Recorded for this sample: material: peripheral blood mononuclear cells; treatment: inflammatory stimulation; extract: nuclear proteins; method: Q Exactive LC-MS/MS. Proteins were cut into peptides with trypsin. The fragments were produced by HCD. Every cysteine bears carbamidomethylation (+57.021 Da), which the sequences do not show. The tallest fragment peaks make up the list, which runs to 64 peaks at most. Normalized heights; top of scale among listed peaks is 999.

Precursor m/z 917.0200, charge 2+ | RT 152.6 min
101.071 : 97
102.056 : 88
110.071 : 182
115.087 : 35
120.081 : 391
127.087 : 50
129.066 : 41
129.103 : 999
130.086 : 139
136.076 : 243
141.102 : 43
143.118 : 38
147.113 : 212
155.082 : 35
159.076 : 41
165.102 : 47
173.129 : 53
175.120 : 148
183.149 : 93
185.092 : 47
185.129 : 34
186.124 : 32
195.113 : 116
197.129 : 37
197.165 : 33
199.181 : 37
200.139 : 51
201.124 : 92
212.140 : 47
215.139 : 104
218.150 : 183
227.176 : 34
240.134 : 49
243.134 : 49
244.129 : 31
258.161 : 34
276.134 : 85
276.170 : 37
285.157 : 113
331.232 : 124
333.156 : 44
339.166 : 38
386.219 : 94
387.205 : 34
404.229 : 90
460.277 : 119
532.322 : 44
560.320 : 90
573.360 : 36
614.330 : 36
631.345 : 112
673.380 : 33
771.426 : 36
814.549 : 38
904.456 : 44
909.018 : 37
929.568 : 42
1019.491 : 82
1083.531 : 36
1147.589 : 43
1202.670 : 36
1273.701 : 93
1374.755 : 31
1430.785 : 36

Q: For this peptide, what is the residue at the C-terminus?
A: Lysine, symbol K.

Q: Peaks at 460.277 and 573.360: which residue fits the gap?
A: The gap equals 113.083 and corresponds to leucine or isoleucine (L/I), which has a residue mass of 113.084.

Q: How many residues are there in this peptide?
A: It has 16 residues.

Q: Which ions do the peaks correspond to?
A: 147.113 [y1], 218.150 [y2], 331.232 [y3], 460.277 [y4], 573.360 [y5], 814.549 [y7], 929.568 [y8], 1202.670 [y10], 1273.701 [y11], 276.170 [b2], 404.229 [b3], 560.320 [b5], 631.345 [b6], 904.456 [b8], 1019.491 [b9], 1147.589 [b10], 129.103 [y1-H2O], 130.086 [y1-NH3], 200.139 [y2-H2O], 201.124 [y2-NH3], 258.161 [b2-H2O], 386.219 [b3-H2O], 387.205 [b3-NH3], 614.330 [b6-NH3], 532.322 [a5], 285.157 [int. QGV], 333.156 [int. FQG], 101.071 [Q immonium], 102.056 [E immonium], 120.081 [F immonium]

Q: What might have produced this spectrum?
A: KFQGVACLDKLIELAK
Posterior probability: 99%

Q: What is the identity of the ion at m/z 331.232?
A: The ion y3 accounts for m/z 331.232: the last 3 residues (LAK), charge 1+.

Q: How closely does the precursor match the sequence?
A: Computed m/z 917.0188, giving +1.3 ppm error.